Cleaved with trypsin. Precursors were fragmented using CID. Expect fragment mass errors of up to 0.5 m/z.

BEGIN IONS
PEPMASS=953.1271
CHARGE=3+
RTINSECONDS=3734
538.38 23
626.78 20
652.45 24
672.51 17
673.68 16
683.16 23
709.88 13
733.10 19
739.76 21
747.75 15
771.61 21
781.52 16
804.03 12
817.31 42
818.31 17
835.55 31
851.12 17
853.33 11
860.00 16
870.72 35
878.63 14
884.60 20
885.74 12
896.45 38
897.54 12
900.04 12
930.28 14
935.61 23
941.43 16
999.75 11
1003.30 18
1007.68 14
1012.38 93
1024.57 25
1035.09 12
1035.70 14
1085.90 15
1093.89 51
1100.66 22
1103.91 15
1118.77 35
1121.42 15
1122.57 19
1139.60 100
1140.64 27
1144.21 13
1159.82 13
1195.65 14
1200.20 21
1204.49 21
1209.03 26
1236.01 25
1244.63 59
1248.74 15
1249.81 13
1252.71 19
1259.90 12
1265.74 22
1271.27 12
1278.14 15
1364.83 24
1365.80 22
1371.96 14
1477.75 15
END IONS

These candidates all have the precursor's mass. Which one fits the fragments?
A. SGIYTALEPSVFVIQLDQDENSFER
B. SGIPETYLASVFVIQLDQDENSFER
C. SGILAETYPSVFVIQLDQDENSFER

C fits best. The counts of b and y ions that match are 16 for A, 14 for B and 20 for C.

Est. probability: 0.99
What each peak is:
m/z 538.38: y4
m/z 652.45: y5
m/z 672.51: b7
m/z 683.16: b13++
m/z 739.76: b14++
m/z 747.75: y12++
m/z 781.52: y6
m/z 835.55: b8
m/z 851.12: b16-H2O++
m/z 860.00: b16++
m/z 870.72: y14++
m/z 896.45: y7
m/z 897.54: y7 isotope
m/z 1012.38: y17++
m/z 1024.57: y8
m/z 1093.89: y18++
m/z 1100.66: b11-H2O
m/z 1103.91: b20++
m/z 1118.77: b11
m/z 1122.57: y9-NH3
m/z 1139.60: y9
m/z 1140.64: y9 isotope
m/z 1144.21: y19++
m/z 1204.49: b22++
m/z 1209.03: y20++
m/z 1252.71: y10
m/z 1265.74: b12
m/z 1364.83: b13
m/z 1365.80: b13 isotope